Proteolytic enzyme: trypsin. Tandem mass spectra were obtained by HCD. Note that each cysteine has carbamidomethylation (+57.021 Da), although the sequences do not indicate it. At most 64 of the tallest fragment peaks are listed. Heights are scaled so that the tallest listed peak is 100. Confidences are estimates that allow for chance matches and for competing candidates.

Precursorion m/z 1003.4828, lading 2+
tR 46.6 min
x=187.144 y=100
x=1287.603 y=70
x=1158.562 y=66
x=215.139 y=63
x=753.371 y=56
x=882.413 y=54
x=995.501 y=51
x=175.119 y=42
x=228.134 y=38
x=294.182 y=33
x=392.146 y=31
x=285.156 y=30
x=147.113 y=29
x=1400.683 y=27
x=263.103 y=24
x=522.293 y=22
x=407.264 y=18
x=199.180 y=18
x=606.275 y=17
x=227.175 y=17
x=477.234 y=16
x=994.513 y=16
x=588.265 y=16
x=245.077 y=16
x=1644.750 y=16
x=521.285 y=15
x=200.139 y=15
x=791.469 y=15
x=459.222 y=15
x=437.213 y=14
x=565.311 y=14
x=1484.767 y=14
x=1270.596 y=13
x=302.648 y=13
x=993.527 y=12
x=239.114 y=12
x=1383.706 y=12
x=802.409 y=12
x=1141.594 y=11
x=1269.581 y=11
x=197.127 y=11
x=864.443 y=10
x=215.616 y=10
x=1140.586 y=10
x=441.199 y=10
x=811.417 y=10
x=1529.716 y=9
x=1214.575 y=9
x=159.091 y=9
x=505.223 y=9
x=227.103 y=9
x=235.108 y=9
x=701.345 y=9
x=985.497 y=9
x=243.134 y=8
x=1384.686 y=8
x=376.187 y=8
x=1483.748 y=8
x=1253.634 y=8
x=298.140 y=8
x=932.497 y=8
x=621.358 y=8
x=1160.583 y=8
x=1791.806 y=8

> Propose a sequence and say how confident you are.
1. TLFDEIEYIEGMKFDR (99%)

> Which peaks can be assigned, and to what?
[(175.119, "y1"), (437.213, "y3"), (565.311, "y4"), (753.371, "y6"), (882.413, "y7"), (995.501, "y8"), (1158.562, "y9"), (1287.603, "y10"), (1400.683, "y11"), (1529.716, "y12"), (1644.750, "y13"), (215.139, "b2"), (477.234, "b4"), (606.275, "b5"), (1269.581, "y10-H2O"), (197.127, "b2-H2O"), (459.222, "b4-H2O"), (588.265, "b5-H2O"), (701.345, "b6-H2O"), (187.144, "a2"), (235.108, "int. FD-CO"), (243.134, "int. EI"), (245.077, "int. DE"), (263.103, "int. FD"), (376.187, "int. LFD"), (392.146, "int. FDE")]
Likely co-fragmented peptide: NLGVHTELFSDGLVDLFK, 2+, precursor 1002.53. Ions: y1 147.113, b2 228.134, b3 285.156, y2 294.182, y3 407.264, b5 521.285, y4 522.293, y5 621.358, y7 791.469, y9 993.527, y10 1140.586, b12 1270.596